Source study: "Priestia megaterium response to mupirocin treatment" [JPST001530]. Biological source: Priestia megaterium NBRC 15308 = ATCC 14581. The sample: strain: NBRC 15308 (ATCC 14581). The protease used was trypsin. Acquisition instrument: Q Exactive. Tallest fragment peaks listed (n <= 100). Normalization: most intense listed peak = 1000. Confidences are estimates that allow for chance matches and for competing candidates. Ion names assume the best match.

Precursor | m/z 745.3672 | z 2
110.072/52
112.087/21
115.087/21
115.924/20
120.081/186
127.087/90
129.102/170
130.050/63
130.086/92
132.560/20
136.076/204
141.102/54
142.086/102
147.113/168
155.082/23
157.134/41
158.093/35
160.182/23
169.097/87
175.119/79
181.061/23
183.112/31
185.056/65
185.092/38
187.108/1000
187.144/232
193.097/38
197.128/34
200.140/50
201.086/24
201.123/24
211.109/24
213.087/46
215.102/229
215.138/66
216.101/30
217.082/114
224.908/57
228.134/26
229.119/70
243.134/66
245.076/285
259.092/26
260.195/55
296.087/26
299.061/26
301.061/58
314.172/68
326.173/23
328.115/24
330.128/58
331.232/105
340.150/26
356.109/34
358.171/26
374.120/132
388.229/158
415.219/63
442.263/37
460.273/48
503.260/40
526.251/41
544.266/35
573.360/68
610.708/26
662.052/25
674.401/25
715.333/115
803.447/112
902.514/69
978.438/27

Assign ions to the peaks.
y1 147.113, y2 260.195, y3 331.232, y4 460.273, y5 573.360, y6 674.401, y7 803.447, y8 902.514, b2 215.102, b3 330.128, y1-H2O 129.102, y1-NH3 130.086, y4-H2O 442.263, a2 187.108, internal LEA 314.172, internal DEE-H2O 356.109, internal DEE 374.120, internal TLEA 415.219

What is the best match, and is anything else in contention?
DVDEEVETLEALK (confidence 0.99)

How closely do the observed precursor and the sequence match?
The error is +0.2 ppm relative to the theoretical m/z of 745.3670.